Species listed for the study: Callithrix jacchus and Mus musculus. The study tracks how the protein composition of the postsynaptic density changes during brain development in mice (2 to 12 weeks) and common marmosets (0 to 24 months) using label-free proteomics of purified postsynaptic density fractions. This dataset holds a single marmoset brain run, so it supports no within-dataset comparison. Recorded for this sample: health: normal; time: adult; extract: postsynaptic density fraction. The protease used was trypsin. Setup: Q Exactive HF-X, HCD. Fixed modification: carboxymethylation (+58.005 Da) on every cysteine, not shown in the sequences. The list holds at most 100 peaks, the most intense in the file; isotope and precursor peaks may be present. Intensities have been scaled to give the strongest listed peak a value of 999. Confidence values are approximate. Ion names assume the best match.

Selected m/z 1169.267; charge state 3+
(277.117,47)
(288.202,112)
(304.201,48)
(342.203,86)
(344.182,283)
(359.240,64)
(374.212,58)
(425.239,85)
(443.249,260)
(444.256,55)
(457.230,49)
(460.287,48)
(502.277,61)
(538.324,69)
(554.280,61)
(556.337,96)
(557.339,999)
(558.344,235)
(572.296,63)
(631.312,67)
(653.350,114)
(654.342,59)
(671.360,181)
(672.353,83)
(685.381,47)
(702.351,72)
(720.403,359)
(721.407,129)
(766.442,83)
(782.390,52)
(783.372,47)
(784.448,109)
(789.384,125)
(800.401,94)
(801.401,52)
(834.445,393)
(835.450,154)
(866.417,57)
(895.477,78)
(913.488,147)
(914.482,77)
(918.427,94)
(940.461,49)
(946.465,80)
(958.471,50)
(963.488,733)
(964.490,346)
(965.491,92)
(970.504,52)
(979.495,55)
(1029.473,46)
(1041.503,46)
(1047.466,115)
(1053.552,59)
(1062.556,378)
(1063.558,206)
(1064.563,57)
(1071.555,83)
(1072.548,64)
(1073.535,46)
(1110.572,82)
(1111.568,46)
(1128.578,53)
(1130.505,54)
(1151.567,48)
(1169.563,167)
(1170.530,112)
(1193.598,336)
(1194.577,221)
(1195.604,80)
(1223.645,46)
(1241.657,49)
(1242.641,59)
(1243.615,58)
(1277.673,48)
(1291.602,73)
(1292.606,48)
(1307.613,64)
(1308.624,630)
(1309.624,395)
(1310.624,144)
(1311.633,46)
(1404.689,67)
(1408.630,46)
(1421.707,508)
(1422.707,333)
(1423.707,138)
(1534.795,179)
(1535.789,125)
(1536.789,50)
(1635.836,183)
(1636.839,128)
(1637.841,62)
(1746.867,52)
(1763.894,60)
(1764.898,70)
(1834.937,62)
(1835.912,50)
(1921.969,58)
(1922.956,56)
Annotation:
288.20	y2 +LR
359.24	y3 +A
460.29	y4 +T
557.34	y5 +P
720.40	y6 +Y
834.45	y7 +N
963.49	y8 +E
1062.56	y9 +V
1193.60	y10 +M
1308.62	y11 +D
1421.71	y12 +L
1534.80	y13 +L
1635.84	y14 +T
1763.89	y15 +Q
1834.94	y16 +A
1921.97	y17 +S
344.18	b3 +TLE
443.25	b4 +V
556.34	b5 +L
671.36	b6 +D
784.45	b7 +L
913.49	b8 +E
970.50	b9 +G
1071.56	b10 +T
1128.58	b11 +G
1241.66	b12 +L
946.47	y8-NH3
1291.60	y11-NH3
1404.69	y12-NH3
702.35	y12-H2O(2+)
1746.87	y15-NH3
1073.54	y19-H2O(2+)
425.24	b4-H2O
538.32	b5-H2O
653.35	b6-H2O
895.48	b8-H2O
1053.55	b10-H2O
1110.57	b11-H2O
1223.65	b12-H2O
342.20	internal LEV
457.23	internal EVLD
444.26	b4 isotope
558.34	y5 isotope
721.41	y6 isotope
835.45	y7 isotope
964.49	y8 isotope
965.49	y8 2nd isotope
1063.56	y9 isotope
1064.56	y9 2nd isotope
1111.57	b11-H2O isotope
1292.61	y11-NH3 isotope
1309.62	y11 isotope
1310.62	y11 2nd isotope
1311.63	y11 3rd isotope
1422.71	y12 isotope
1423.71	y12 2nd isotope
1535.79	y13 isotope
1536.79	y13 2nd isotope
1636.84	y14 isotope
1637.84	y14 2nd isotope
1764.90	y15 isotope
1922.96	y17 isotope
Top hit: TLEVLDLEGTGLTNQSAQTLLDMVENYPTALR
Certainty: 99%
Mods: none; Molecular formula: C151H249N39O54S; Calculated monoisotopic mass: 3504.7658 Da; Bonds covered: 26 of 31; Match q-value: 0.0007; Observed mass: 3504.779 Da; Order not shown by the fragments: T1-E3, T13-Q15, L31-R32